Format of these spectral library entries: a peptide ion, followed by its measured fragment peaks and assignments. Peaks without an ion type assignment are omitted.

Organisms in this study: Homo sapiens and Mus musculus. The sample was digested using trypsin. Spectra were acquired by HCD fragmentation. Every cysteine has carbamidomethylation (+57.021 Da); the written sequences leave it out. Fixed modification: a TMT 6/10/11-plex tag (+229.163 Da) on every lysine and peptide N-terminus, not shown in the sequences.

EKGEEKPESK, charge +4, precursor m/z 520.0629
689.404(60%) y4,681.387(12%) y8 2+,592.351(9%) y3,588.349(11%) y6 2+,574.004(26%) y9 3+ M+1,
573.675(15%) y9 3+,538.984(13%) b8 3+,523.834(15%) y5 2+,516.290(13%) b5 2+,515.811(15%) precursor-NH3 4+,
515.562(5%) precursor-H2O 4+,463.616(15%) b6 3+,463.307(30%) y2,451.772(14%) b4 2+,387.250(6%) b3 2+,
376.276(22%) y1,359.213(13%) b1,331.219(7%) a1,230.170(100%) whole tag
Assignment confidence: 0.99

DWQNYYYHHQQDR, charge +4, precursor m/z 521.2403
983.451(13%) y7,820.387(27%) y6,773.385(18%) b4,756.360(6%) b4-NH3,683.326(95%) y5,
659.339(28%) b3,631.342(7%) a3,573.762(12%) y8 2+,546.266(52%) y4,531.279(44%) b2,
529.244(8%) y4-NH3,528.254(9%) y4-H2O,513.266(6%) b2-H2O,509.215(7%) internal HQQD,503.282(22%) a2,
492.227(19%) y7 2+,464.194(9%) internal YYH,441.177(6%) internal NYY,418.206(15%) y3,410.696(40%) y6 2+,
345.198(80%) b1,342.166(23%) y5 2+,301.130(27%) internal YH,290.146(8%) y2,275.125(11%) internal HH,
230.170(40%) whole tag,175.119(65%) y1,159.091(18%) immonium W,158.092(6%) y1-NH3,136.075(100%) immonium Y,
110.071(50%) immonium H
Assignment confidence: 0.99

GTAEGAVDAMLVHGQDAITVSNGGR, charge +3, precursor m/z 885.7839
1411.708(12%) y14 M+1,1410.700(12%) y14,1344.696(18%) b12,1311.637(53%) y13,1245.629(30%) b11,
1174.576(100%) y12,1157.561(13%) y12-NH3,1132.547(69%) b10,1117.555(19%) y11,1104.554(7%) a10,
1001.507(74%) b9,989.495(22%) y10,930.471(87%) b8,891.445(7%) b16 2+,874.472(60%) y9,
815.446(20%) b7,803.437(13%) y8,741.388(7%) b13 2+,716.376(93%) b6,690.352(29%) y7,
688.380(10%) a6,656.323(25%) y13 2+,645.340(45%) b5,589.310(13%) y6,588.318(26%) b4,
560.324(8%) a4,490.236(19%) y5,459.275(16%) b3,438.173(11%) internal HGQD,403.203(9%) y4,
388.241(12%) b2,289.160(8%) y3,286.140(8%) internal AVD,237.134(9%) internal VH,230.170(46%) whole tag,
215.102(17%) internal VD,195.087(24%) internal HG,175.118(16%) y1,110.071(64%) immonium H
Assignment confidence: 0.99

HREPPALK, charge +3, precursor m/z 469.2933
754.507(14%) y5,657.449(18%) y4,635.346(15%) b3-NH3,624.374(16%) a3,560.391(13%) y3,
489.358(16%) y2,376.275(50%) y1,375.219(8%) b4 2+,367.229(15%) b1,366.700(16%) b4-NH3 2+,
326.689(8%) b3 2+,262.168(8%) b2 2+,230.169(100%) whole tag,112.086(6%) immonium R-NH3,110.071(34%) immonium H
Assignment confidence: 0.99

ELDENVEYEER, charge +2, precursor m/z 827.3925
1295.578(24%) y10,1182.482(13%) y9,1067.463(25%) y8,1058.516(29%) b7,1049.454(11%) y8-H2O,
938.412(10%) y7,929.481(23%) b6,921.391(10%) y7-NH3,830.407(47%) b5,716.367(21%) b4,
596.263(25%) y4,587.324(57%) b3,472.295(12%) b2,444.299(7%) a2,359.212(45%) b1,
331.217(31%) a1,304.161(48%) y2,293.113(11%) internal EY,287.135(8%) y2-NH3,265.118(8%) internal EY-CO,
245.075(6%) internal DE,244.090(7%) internal EN,230.169(100%) whole tag,175.118(68%) y1,158.092(12%) y1-NH3,
136.075(20%) immonium Y,112.087(4%) immonium R-NH3
Assignment confidence: 0.99